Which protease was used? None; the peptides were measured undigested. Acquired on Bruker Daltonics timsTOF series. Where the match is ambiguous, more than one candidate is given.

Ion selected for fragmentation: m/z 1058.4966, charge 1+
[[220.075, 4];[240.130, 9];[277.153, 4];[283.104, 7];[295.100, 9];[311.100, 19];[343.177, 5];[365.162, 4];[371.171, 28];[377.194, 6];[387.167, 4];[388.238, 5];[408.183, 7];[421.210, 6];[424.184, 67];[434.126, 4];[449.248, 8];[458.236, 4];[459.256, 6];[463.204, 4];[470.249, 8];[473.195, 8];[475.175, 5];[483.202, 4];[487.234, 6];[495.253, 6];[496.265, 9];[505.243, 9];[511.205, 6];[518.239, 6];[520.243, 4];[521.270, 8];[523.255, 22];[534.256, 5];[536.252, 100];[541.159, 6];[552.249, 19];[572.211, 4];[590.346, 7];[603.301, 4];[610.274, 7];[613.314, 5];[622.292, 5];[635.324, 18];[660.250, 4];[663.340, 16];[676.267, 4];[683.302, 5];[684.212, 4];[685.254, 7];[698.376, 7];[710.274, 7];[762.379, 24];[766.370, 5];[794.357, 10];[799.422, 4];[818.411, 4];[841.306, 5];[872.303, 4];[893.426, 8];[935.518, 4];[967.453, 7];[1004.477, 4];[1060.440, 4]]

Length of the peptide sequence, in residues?
Number of residues: 9.

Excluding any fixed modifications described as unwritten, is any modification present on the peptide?
Yes. What should be reported: oxidation on M1.

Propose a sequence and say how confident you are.
M(+15.99)YLVPAAMF - 0.99

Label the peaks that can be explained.
536.252  y5
424.184  b3
371.171  int. PAAM
762.379  b7
523.255  b4
311.100  b2
635.324  y6
240.130  int. PAA
505.243  b4-H2O
893.426  b8
283.104  a2
698.376  b7-CH4SO
495.253  a4
459.256  b4-CH4SO
277.153  int. YL